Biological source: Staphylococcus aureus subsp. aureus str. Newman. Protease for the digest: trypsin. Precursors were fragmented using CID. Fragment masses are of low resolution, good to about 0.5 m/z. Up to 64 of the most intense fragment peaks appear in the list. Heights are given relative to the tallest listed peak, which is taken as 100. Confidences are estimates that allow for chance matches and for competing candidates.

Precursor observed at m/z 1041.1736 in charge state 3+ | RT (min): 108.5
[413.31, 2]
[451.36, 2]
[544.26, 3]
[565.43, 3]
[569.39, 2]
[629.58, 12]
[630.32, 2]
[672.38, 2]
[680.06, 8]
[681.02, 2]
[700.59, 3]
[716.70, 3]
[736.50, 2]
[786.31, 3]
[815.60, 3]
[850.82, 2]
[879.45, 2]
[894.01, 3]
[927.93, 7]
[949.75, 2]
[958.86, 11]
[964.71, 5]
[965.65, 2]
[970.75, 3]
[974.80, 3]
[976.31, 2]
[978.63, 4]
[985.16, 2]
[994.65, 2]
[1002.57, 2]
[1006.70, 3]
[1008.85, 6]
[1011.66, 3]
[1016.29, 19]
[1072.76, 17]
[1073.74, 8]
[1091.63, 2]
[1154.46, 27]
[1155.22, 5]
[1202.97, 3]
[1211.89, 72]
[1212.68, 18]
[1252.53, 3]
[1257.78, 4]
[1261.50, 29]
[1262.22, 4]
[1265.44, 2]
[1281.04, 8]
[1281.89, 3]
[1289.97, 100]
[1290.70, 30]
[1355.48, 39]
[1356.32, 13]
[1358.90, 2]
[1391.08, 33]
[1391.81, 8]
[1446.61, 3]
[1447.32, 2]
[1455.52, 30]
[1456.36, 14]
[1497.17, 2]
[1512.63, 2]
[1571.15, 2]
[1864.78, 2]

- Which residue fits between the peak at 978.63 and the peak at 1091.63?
  For a gap of 113.00, the match is leucine or isoleucine (L/I), with residue mass 113.08.

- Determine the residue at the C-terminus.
  Lysine, symbol K.

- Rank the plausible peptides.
  VLEAMGVDYIDESEVLTPADEEYHLRK
Conf.: 0.99

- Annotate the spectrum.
  b4 = 413.31, b5 = 544.26, y10^2 = 629.58, y11^2 = 680.06, b7 = 700.59, y12^2 = 736.50, y13^2 = 786.31, b8 = 815.60, y14^2 = 850.82, y15^2 = 894.01, y16^2 = 958.86, y25^3 = 970.75, b9 = 978.63, y17^2 = 1016.29, y18^2 = 1072.76, b10 = 1091.63, y19^2 = 1154.46, y20^2 = 1211.89, y10 = 1257.78, y21^2 = 1261.50, y22-H2O^2 or y22-NH3^2 = 1281.04, y22^2 = 1289.97, y23^2 = 1355.48, y24^2 = 1391.08, y25^2 = 1455.52

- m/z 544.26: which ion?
  m/z 544.26 corresponds to b5, i.e. the first 5 residues (VLEAM), charge 1+.

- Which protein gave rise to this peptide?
  Pyridoxal 5'-phosphate synthase subunit PdxS (pdxS, A6QEH1), residues 93 to 119.